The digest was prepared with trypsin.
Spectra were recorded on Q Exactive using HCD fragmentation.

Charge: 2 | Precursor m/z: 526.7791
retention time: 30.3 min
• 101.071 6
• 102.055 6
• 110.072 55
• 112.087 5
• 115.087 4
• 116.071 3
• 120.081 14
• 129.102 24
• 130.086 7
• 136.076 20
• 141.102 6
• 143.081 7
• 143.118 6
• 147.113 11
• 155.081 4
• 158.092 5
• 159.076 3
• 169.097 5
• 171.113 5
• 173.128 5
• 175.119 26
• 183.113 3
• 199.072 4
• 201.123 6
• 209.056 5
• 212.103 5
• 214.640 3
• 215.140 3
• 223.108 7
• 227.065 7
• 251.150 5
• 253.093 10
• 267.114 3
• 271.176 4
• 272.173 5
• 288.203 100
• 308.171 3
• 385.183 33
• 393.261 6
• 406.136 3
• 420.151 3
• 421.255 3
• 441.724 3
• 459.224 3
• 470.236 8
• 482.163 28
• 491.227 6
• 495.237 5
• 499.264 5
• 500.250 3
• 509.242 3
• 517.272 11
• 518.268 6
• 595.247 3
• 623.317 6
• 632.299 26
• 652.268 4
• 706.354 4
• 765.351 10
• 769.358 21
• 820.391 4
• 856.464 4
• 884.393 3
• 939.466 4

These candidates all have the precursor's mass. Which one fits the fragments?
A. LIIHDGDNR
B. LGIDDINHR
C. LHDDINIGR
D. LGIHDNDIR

D
Totals of matched b and y ions: 3 for A, 7 for B, 4 for C and 12 for D.

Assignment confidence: almost certain, 99%
Ions assigned:
ion	m/z
imm H	110.07
imm R-NH3	112.09
a2	143.12
y1-NH3	158.09
b2	171.11
y1	175.12
int. IH	251.15
int. HD	253.09
y2-NH3	271.18
y2	288.20
int. GIH	308.17
y6++	385.18
a4	393.26
b4	421.26
y7++	441.72
y8++	470.24
int. HDND	482.16
y4-H2O	499.26
y4-NH3	500.25
y4	517.27
p-NH3++	518.27
y5	632.30
b7	765.35
y6	769.36
y8	939.47